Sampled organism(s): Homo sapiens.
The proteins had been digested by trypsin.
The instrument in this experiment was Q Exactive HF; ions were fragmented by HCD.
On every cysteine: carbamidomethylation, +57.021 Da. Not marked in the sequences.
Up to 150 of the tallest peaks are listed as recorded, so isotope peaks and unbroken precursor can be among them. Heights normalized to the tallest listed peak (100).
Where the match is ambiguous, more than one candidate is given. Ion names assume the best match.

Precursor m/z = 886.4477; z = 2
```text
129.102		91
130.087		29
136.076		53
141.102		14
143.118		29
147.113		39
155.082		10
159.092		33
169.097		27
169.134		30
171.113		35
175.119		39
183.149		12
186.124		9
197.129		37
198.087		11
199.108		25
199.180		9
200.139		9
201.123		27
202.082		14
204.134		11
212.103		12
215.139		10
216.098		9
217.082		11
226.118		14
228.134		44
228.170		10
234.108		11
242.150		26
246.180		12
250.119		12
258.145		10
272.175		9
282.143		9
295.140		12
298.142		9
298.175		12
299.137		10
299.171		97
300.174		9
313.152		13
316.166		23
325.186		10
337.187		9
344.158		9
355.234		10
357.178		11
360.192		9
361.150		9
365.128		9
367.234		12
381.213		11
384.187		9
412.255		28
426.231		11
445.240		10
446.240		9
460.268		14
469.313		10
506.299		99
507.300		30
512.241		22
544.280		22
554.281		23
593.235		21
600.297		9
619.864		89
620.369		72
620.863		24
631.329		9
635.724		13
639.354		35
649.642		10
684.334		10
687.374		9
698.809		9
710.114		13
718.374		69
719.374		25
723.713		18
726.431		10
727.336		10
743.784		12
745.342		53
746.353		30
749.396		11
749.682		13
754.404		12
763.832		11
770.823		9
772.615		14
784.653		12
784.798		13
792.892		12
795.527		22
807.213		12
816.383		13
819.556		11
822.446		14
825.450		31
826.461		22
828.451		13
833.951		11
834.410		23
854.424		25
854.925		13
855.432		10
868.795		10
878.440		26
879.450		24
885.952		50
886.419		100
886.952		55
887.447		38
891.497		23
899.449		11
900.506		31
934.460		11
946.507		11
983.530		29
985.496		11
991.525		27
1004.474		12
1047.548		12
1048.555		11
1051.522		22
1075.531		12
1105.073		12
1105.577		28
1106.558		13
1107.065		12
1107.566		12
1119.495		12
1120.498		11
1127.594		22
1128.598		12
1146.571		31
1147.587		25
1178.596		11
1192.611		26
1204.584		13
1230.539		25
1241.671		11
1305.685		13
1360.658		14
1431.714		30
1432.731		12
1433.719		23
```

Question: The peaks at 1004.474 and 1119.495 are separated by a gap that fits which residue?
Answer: The gap is 115.021, which matches aspartate (D), residue mass 115.027.

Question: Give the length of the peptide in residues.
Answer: It contains 16 residues.

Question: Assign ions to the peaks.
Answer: {"506.299": "y4", "299.171": "b3", "129.102": "y1-H2O", "718.374": "y6", "136.076": "immonium Y", "147.113": "y1", "171.113": "b2", "825.450": "b8", "507.300": "y4 iso1", "130.087": "y1-NH3", "143.118": "a2", "412.255": "b4", "1230.539": "y11-NH3", "719.374": "y6 iso1", "1360.658": "y12", "816.383": "y7-NH3", "792.892": "y14-NH3²⁺", "1004.474": "y9", "1119.495": "y10", "246.180": "y2", "1120.498": "y10 iso1", "357.178": "internal LQD", "228.170": "y2-H2O", "355.234": "internal LQL", "282.143": "b3-NH3", "360.192": "internal PYV", "300.174": "b3 iso1"}

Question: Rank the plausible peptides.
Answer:
#1 GLQLLQDGNDPDPYVK, 99%

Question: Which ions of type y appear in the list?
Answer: y1, y2, y4, y6, y9, y10 and y12.

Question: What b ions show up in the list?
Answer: b2, b3, b4 and b8.

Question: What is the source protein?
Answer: Phosphatidylinositol 4-phosphate 3-kinase C2 domain-containing subunit beta (PIK3C2B, O00750), residues 1528 to 1543.

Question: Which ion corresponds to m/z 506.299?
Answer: It is y4 at m/z 506.299: the last 4 residues (PYVK), charge 1+.